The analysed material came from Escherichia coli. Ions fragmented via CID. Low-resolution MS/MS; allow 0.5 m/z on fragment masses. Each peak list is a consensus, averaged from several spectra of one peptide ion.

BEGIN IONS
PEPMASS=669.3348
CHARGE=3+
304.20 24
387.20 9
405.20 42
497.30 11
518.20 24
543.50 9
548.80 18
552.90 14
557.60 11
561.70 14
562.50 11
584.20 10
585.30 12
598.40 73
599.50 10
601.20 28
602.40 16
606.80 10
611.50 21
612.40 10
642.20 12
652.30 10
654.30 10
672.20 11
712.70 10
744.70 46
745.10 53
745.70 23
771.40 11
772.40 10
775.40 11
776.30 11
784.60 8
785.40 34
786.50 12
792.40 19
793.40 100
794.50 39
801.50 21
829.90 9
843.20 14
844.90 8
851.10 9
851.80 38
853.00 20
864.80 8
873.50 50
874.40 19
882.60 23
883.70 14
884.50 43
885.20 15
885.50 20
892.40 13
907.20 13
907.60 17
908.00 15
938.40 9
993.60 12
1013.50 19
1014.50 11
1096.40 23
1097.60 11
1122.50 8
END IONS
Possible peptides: {"IEGGEWLVETVQM[+15.9949]LTER": "near certain"}
Bonds covered: 9 of 16 | Protein: 3-methyl-2-oxobutanoate hydroxymethyltransferase (panB, P31057) | Species: Escherichia coli
Peak identities: 304.20 y2 | 387.20 y3-H2O | 405.20 y3 | 497.30 y8++ | 518.20 y4 | 548.80 b10-H2O++ | 561.70 y9++ | 598.40 b11-H2O++ | 611.50 y10++ | 654.30 b6-H2O | 745.10 b13++ | 775.40 y6-H2O | 785.40 b7 | 786.50 b7 isotope | 793.40 y6 | 794.50 y6 isotope | 801.50 b14++ | 851.80 b15++ | 873.50 y15-H2O++ | 882.60 y15++ | 884.50 b8 | 892.40 y7 | 907.60 b16-H2O++ | 993.60 y8 | 1013.50 b9 | 1014.50 b9 isotope | 1122.50 y9